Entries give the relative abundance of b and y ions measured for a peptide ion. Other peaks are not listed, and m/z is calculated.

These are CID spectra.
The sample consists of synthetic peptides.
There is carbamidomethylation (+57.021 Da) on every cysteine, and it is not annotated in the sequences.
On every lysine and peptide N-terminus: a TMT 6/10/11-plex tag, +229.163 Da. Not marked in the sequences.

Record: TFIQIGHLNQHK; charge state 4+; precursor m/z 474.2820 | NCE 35
'257.171','90' [y(2)²⁺]
'290.178','10' [y(5)³⁺]
'321.200','10' [y(3)²⁺]
'331.218','80' [b(1)]
'335.865','130' [y(6)³⁺]
'354.872','140' [y(7)³⁺]
'376.276','310' [y(1)]
'378.222','60' [y(4)²⁺]
'392.566','140' [y(8)³⁺]
'434.764','190' [y(5)²⁺]
'478.286','240' [b(2)]
'503.293','210' [y(6)²⁺]
'506.951','150' [b(11)³⁺]
'513.335','240' [y(2)]
'513.800','110' [b(7)²⁺]
'531.804','999' [y(7)²⁺]
'570.342','60' [b(8)²⁺]
'588.346','829' [y(8)²⁺]
'591.370','280' [b(3)]
'627.364','80' [b(9)²⁺]
'641.393','20' [y(3)]
'652.375','50' [y(9)²⁺]
'691.393','160' [b(10)²⁺]
'719.429','240' [b(4)]
'755.436','20' [y(4)]
'832.513','10' [b(5)]
'889.534','30' [b(6)]

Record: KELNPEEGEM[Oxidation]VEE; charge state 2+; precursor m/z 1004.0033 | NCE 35
'585.350','130' [b(6)²⁺]
'587.428','87' [b(1)]
'649.871','434' [b(7)²⁺]
'678.382','130' [b(8)²⁺]
'716.471','130' [b(2)]
'742.904','782' [b(9)²⁺]
'816.421','999' [b(10)²⁺]
'829.555','217' [b(3)]
'838.313','43' [y(7)]
'865.955','956' [b(11)²⁺]
'930.477','825' [b(12)²⁺]
'943.598','869' [b(4)]
'1064.409','304' [y(9)]
'1169.693','261' [b(6)]
'1298.736','391' [b(7)]
'1355.757','43' [b(8)]
'1484.800','174' [b(9)]

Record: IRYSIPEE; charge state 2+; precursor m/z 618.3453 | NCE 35
'277.103','30' [y(2)]
'343.254','20' [b(1)]
'374.156','559' [y(3)]
'375.229','220' [b(4)²⁺]
'431.771','240' [b(5)²⁺]
'480.297','270' [b(6)²⁺]
'487.240','80' [y(4)]
'499.355','50' [b(2)]
'544.819','999' [b(7)²⁺]
'574.272','70' [y(5)]
'662.419','20' [b(3)]
'737.335','10' [y(6)]
'749.451','100' [b(4)]
'862.535','829' [b(5)]
'893.436','50' [y(7)]
'1088.630','60' [b(7)]